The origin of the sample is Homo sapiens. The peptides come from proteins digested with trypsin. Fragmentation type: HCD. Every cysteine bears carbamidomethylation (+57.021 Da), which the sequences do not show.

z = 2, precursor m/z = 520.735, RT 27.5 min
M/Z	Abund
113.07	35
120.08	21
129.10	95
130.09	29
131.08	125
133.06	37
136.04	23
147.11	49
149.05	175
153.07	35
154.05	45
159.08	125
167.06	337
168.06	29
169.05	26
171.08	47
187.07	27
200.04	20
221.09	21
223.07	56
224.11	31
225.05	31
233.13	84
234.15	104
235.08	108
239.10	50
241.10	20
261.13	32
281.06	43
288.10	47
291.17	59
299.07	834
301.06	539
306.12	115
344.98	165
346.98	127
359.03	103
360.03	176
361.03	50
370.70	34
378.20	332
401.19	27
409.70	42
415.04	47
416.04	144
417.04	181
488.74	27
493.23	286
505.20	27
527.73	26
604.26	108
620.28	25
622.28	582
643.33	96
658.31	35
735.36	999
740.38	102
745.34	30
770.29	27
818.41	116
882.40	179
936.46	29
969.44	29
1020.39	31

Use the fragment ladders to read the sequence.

The 2+ precursor ion, m/z 520.735, has neutral mass 1039.455 Da.

Take water plus a proton (19.018) as the start and read the y series from the C-terminus:
y1 147.11: +128.09 = K
y2 234.15: +87.04 = S
y3 291.17: +57.02 = G
y4 378.20: +87.03 = S
y5 493.23: +115.03 = D
y6 622.28: +129.05 = E
y7 735.36: +113.08 = L/I
y8 882.40: +147.04 = M(+15.99)
y9 969.44: +87.04 = S
Gap between the last y ion and the whole peptide (MH+): 71.02 = A

b ladder (N-terminus first), start = proton (1.007):
b2 159.08: +158.07 = a gap, perhaps A + S, or G + T
b3 306.12: +147.04 = M(+15.99)

Sequence matched: ASM[Oxidation]LEDSGSK (theoretical mass 1039.449 Da). The steps do not tell L from I, so the letters chosen there are not shown by the ladders.

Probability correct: 0.99
Explained peaks:
129.10 → y1-H2O
130.09 → y1-NH3
131.08 → a2
147.11 → y1
159.08 → b2
233.13 → internal-M[Oxidation]L-CO
234.15 → y2
235.08 → internal-SM[Oxidation]
261.13 → internal-M[Oxidation]L
288.10 → b3-H2O
291.17 → y3
306.12 → b3
378.20 → y4
401.19 → b4-H2O
488.74 → parent-CH4SO²⁺
493.23 → y5
604.26 → y6-H2O
622.28 → y6
735.36 → y7
818.41 → y8-CH4SO
882.40 → y8
969.44 → y9